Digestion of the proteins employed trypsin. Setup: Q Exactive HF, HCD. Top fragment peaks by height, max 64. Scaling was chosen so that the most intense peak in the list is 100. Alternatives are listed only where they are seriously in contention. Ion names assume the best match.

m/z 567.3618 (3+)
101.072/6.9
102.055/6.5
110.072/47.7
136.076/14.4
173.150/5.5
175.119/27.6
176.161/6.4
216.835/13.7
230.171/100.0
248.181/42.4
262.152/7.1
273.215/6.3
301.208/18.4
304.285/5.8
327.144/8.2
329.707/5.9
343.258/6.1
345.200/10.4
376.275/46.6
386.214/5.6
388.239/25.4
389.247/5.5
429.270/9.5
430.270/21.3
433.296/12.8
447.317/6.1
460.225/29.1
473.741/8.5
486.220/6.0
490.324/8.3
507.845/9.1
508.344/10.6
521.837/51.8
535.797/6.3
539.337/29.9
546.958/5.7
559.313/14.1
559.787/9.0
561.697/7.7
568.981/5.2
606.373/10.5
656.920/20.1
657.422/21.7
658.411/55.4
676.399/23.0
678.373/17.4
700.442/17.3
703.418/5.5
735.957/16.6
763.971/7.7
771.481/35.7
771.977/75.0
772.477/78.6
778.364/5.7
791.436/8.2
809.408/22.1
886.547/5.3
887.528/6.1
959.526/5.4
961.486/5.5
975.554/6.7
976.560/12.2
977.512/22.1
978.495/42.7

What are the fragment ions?
| m/z | ion |
|---|---|
| 376.275 | y1 +K[+229.1629] |
| 433.296 | y2 +G |
| 658.411 | y4 +PQ |
| 329.707 | y4²⁺ |
| 508.344 | y5²⁺ +K[+229.1629] |
| 656.920 | y8²⁺ +PSL |
| 700.442 | y9²⁺ +S |
| 301.208 | b1 +[+229.1629]-A |
| 388.239 | b2 +S |
| 521.837 | b6²⁺ |
| 273.215 | a1 |
| 101.072 | immonium Q |
| 230.171 | intact tag |
| 657.422 | y8²⁺ iso1 |

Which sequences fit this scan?
[+229.1629]-ASPSLK[+229.1629]PQGK[+229.1629] (very high)

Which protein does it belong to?
Zinc finger protein 483 (Zfp483, A6KDV6), residues 471 to 480.

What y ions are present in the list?
y1, y2, y4, y5, y8 and y9.

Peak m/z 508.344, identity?
m/z 508.344: y5²⁺, the last 5 residues (KPQGK), charge 2+.

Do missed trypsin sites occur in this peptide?
Missed cleavages: none.